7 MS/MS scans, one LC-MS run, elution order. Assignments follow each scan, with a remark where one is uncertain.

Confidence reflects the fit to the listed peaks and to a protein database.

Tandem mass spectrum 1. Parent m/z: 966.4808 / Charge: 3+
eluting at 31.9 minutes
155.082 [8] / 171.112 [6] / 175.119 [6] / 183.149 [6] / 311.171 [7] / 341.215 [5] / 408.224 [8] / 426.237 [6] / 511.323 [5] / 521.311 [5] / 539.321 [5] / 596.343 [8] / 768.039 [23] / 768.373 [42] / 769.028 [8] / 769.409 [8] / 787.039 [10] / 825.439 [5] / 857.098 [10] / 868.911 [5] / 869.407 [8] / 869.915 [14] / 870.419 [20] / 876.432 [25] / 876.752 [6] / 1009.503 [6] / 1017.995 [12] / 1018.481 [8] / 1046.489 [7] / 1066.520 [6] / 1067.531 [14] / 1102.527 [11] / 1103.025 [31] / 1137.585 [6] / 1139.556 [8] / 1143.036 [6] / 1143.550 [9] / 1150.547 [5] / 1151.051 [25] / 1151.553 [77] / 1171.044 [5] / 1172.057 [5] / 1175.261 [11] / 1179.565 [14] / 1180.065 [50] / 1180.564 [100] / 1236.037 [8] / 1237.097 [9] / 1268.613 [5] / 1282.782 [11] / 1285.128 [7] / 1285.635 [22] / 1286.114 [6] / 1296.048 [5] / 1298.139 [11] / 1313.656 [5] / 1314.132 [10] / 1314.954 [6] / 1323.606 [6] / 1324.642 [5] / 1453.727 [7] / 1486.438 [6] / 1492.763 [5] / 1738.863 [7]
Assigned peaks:
m/z 175.12: y_1
m/z 1268.61: y_14
m/z 1453.73: y_16
m/z 1103.03: y_25^2+
m/z 1151.55: y_26^2+
m/z 1180.07: y_27^2+
m/z 1285.13: y_29^2+
m/z 1313.66: y_30^2+
m/z 171.11: b_2
m/z 426.24: b_5
m/z 539.32: b_6
m/z 596.34: b_7
m/z 1298.14: b_30^2+
m/z 869.41: y_10-NH3
m/z 868.91: y_19-H2O^2+
m/z 1143.04: y_26-NH3^2+
m/z 1171.04: y_27-H2O^2+
m/z 311.17: b_4-H2O
m/z 408.22: b_5-H2O
m/z 521.31: b_6-H2O
m/z 511.32: a_6
m/z 1180.56: y_27^2+ iso1
Best match: GLTGPIGPPGPAGAN(deam)GEKGEVGPPGPSGSTGAR, probability 75%

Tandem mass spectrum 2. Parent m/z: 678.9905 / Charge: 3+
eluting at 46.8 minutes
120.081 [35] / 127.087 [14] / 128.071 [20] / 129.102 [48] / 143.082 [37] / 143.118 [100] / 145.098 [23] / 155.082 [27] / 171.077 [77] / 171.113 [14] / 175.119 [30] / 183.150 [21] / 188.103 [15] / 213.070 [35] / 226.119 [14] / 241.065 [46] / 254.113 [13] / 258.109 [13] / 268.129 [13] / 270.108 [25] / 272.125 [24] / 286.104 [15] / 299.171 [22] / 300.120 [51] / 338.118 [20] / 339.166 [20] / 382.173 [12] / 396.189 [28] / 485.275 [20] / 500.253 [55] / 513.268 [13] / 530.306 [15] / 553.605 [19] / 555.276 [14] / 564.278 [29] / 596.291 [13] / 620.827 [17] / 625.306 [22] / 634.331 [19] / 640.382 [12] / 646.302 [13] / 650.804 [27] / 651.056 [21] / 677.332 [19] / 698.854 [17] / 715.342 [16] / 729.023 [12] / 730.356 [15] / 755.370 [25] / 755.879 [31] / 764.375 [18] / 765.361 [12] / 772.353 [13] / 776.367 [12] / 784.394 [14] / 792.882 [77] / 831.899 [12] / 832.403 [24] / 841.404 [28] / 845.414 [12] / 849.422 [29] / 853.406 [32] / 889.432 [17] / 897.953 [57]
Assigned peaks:
m/z 175.12: y_1
m/z 530.31: y_4
m/z 634.33: y_10^2+
m/z 698.85: y_11^2+
m/z 764.38: y_12^2+
m/z 792.88: y_13^2+
m/z 849.42: y_14^2+
m/z 897.95: y_15^2+
m/z 241.07: b_2
m/z 338.12: b_3
m/z 755.37: y_12-H2O^2+
m/z 889.43: y_15-NH3^2+
m/z 213.07: a_2
m/z 625.31: internal PPIGME
Best match: C(pyrocam)PPIGMESHRIEDNQIR, probability 75%

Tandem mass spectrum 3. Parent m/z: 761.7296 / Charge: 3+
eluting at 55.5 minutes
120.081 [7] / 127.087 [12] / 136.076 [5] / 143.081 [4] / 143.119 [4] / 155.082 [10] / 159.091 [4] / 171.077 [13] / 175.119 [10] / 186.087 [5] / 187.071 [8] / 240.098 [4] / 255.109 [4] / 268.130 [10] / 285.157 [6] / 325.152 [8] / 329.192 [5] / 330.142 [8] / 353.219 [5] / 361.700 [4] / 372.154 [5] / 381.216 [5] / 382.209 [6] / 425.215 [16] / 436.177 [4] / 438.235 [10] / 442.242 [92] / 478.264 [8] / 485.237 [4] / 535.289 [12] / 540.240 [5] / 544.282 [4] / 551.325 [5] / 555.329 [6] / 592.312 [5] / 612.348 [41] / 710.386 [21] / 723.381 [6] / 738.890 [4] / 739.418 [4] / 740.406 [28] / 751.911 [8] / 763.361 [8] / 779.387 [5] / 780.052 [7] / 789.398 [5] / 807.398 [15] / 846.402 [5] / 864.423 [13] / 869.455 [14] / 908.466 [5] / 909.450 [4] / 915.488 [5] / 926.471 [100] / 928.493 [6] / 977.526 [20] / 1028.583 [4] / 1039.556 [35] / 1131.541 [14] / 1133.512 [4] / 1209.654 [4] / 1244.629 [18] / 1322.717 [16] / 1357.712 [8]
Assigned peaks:
m/z 175.12: y_1
m/z 329.19: y_3
m/z 442.24: y_4
m/z 555.33: y_5
m/z 612.35: y_6
m/z 740.41: y_7
m/z 869.46: y_8
m/z 926.47: y_9
m/z 1039.56: y_10
m/z 1209.65: y_12
m/z 1322.72: y_13
m/z 710.39: y_14^2+
m/z 738.89: y_15^2+
m/z 977.53: y_20^2+
m/z 330.14: b_4
m/z 540.24: b_6
m/z 807.40: b_9
m/z 864.42: b_10
m/z 1131.54: b_13
m/z 1244.63: b_14
m/z 1357.71: b_15
m/z 425.22: y_4-NH3
m/z 723.38: y_7-NH3
m/z 908.47: y_9-H2O
m/z 909.45: y_9-NH3
m/z 255.11: b_3-H2O
m/z 789.40: b_9-H2O
m/z 846.40: b_10-H2O
m/z 127.09: internal GP-CO
m/z 143.08: internal P(ox)G-CO
m/z 155.08: internal GP
m/z 171.08: internal P(ox)G
m/z 186.09: internal QG
m/z 187.07: internal GE
m/z 268.13: internal GPP(ox)
m/z 325.15: internal GPP(ox)G
m/z 372.15: internal GEQG
m/z 381.22: internal P(ox)GPI
m/z 438.24: internal P(ox)GPIG
m/z 478.26: internal PP(ox)GPI
m/z 535.29: internal PP(ox)GPIG
Best match: GSQGPP(ox)GPIGPP(ox)GLIGEQGIP(ox)GPR, probability 65%

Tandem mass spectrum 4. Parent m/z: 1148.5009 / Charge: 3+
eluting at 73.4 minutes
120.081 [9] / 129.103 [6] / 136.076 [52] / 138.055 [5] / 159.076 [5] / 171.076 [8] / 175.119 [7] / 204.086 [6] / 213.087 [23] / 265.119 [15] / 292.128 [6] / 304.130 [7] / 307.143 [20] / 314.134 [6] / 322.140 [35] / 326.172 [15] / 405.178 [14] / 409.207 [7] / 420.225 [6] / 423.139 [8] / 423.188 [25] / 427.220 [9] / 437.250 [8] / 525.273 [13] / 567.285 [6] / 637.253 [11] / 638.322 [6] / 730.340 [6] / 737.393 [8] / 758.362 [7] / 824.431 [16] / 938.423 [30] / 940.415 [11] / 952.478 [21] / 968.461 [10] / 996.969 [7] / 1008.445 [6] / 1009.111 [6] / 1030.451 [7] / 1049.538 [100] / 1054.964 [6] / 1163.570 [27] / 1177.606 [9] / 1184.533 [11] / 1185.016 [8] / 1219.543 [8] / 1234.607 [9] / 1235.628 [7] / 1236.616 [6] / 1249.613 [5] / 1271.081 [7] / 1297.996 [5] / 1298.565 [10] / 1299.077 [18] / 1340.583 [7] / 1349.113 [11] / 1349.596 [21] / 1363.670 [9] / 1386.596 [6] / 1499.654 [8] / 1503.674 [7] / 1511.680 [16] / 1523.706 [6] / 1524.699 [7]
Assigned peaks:
m/z 175.12: y_1
m/z 437.25: y_3
m/z 737.39: y_7
m/z 824.43: y_8
m/z 952.48: y_10
m/z 1049.54: y_11
m/z 525.27: y_11^2+
m/z 1177.61: y_12
m/z 1363.67: y_14
m/z 1523.71: y_15
m/z 423.14: b_3
m/z 637.25: b_10^2+
m/z 1386.60: b_11
m/z 1499.65: b_12
m/z 420.23: y_3-NH3
m/z 120.08: F immonium
m/z 136.08: Y immonium
m/z 1524.70: y_15 iso1
Best match: FC(cam)DVKDETYDLLYQ(deam)QC(cam)DAQPGASGSGVYVR at M+1, probability 30%; FC(cam)DVKDETYDLLYQQ(deam)C(cam)DAQPGASGSGVYVR at M+1, probability 30%; FC(cam)DVKDETYDLLYQ(deam)Q(deam)C(cam)DAQPGASGSGVYVR, probability 20%

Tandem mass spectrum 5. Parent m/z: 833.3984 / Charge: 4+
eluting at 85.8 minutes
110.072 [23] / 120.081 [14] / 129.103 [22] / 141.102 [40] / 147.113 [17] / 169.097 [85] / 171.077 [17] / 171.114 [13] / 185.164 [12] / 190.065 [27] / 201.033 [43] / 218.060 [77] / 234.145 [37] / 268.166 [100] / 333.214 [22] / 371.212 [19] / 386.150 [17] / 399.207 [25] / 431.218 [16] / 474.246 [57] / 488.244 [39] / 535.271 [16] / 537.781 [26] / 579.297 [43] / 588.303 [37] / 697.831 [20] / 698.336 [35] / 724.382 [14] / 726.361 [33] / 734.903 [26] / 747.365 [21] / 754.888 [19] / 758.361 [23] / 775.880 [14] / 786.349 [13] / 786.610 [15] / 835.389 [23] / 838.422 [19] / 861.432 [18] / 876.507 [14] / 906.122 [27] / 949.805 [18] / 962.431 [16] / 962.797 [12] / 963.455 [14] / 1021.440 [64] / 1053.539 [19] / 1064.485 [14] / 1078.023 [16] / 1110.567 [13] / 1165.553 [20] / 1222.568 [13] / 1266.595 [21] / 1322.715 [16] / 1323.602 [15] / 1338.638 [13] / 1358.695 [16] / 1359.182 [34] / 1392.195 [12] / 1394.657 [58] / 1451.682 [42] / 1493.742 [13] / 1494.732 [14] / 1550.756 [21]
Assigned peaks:
m/z 1021.44: y_17^2+
m/z 838.42: b_7
m/z 488.24: b_8^2+
m/z 537.78: b_9^2+
m/z 588.30: b_10^2+
m/z 1323.60: y_23-NH3^2+
m/z 579.30: b_10-H2O^2+
m/z 1338.64: b_23-NH3^2+
m/z 110.07: H immonium
m/z 120.08: F immonium
Best match: YRFLSNGHVTIPGQQDKDMFQETMEAMR at M+1, probability 60%

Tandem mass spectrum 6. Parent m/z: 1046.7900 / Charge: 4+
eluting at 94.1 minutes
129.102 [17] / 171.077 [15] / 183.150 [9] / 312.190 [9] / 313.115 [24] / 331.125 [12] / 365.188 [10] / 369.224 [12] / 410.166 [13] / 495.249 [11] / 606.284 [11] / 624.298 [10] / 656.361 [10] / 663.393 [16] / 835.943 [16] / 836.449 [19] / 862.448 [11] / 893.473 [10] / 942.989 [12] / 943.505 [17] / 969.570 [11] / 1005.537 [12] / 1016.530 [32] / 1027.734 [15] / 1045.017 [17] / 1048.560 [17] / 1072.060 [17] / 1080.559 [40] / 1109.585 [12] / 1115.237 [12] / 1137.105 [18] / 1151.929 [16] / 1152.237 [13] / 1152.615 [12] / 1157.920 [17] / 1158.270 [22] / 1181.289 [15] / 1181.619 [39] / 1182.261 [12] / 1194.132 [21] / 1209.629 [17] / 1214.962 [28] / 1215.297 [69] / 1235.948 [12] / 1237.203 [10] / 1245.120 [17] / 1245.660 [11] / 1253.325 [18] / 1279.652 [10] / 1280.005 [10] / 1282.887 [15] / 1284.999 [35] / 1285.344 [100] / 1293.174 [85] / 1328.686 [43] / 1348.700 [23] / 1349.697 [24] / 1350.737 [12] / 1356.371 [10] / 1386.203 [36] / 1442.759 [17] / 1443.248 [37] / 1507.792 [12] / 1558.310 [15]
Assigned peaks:
m/z 369.22: y_3
m/z 656.36: y_5
m/z 969.57: y_8
m/z 663.39: y_11^2+
m/z 835.94: y_14^2+
m/z 893.47: y_15^2+
m/z 942.99: y_16^2+
m/z 1016.53: y_17^2+
m/z 1080.56: y_18^2+
m/z 1137.11: y_19^2+
m/z 1194.13: y_20^2+
m/z 1293.17: y_22^2+
m/z 862.45: y_22^3+
m/z 1328.69: y_23^2+
m/z 1386.20: y_24^2+
m/z 1442.76: y_25^2+
m/z 1181.29: y_31^3+
m/z 1214.96: y_32^3+
m/z 1285.00: y_34^3+
m/z 331.13: b_3
m/z 1072.06: y_18-NH3^2+
m/z 313.12: b_3-H2O
m/z 410.17: b_4-H2O
m/z 624.30: b_6-H2O
m/z 312.19: internal PLT
m/z 836.45: y_14^2+ iso1
m/z 1181.62: y_31^3+ iso1
m/z 1215.30: y_32^3+ iso1
m/z 1443.25: y_25^2+ iso1
Best match: ESNPLTAQQTTKLDAPTNLQFVN(deam)ETDRTVLVTWTPPR at M+1, probability 85%
Theoretical neutral mass: 4182.1233 Da
Intensity explained: 55%
Source protein: Fibronectin (Fn1, P11276)

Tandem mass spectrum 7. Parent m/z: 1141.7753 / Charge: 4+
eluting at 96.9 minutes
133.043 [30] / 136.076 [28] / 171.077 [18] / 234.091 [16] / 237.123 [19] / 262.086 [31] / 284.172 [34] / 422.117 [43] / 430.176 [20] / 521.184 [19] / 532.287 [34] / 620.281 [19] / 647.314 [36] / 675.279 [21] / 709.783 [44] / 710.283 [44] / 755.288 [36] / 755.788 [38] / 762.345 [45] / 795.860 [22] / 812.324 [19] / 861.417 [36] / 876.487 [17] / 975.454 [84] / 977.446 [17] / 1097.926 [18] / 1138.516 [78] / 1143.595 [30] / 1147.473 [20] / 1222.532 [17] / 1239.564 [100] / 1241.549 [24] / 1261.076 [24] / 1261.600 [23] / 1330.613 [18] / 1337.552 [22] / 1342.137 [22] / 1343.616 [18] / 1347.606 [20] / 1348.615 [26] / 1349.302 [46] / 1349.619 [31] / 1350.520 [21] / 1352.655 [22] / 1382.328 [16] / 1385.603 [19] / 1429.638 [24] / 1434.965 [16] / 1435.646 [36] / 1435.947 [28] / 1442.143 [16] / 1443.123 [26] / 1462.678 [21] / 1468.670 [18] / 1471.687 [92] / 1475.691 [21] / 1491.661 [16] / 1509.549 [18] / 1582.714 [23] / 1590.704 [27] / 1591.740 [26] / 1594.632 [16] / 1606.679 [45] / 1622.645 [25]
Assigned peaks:
m/z 284.17: y_2
m/z 532.29: y_4
m/z 647.31: y_5
m/z 762.35: y_6
m/z 861.42: y_7
m/z 975.45: y_8
m/z 1138.52: y_9
m/z 1239.56: y_10
m/z 620.28: y_10^2+
m/z 1352.66: y_11
m/z 1582.71: y_13
m/z 1471.69: y_24^2+
m/z 262.09: b_2
m/z 422.12: b_3
m/z 521.18: b_4
m/z 1222.53: y_10-NH3
m/z 1462.68: y_24-H2O^2+
m/z 133.04: a_1
m/z 234.09: a_2
m/z 136.08: Y immonium
Best match: C(cam)TC(cam)VGNGRGEWAC(cam)IPYSQLRDQC(cam)IVDDITYNVN(deam)DTFHK at M+1, probability 90%
Theoretical neutral mass: 4562.0148 Da
Intensity explained: 43%
Source protein: Fibronectin (Fn1, P11276)

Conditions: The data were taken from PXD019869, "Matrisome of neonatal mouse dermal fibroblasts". The sample derives from Mus musculus. The study compares the protein composition of extracellular matrices deposited in vitro by neonatal mouse dermal fibroblasts from wild-type, Spag17 heterozygous and Spag17 knockout mice. Cell-derived matrices were decellularized and analysed by label-free LC-MS/MS proteomics. The sample: material: extracellular matrix deposited by neonatal dermal fibroblasts; genotype: Spag17 heterozygous; extract: decellularized matrix, urea solubilized, deglycosylated, Lys-C/trypsin digest. Digestion: trypsin. Note that the instrument was LTQ Orbitrap Velos.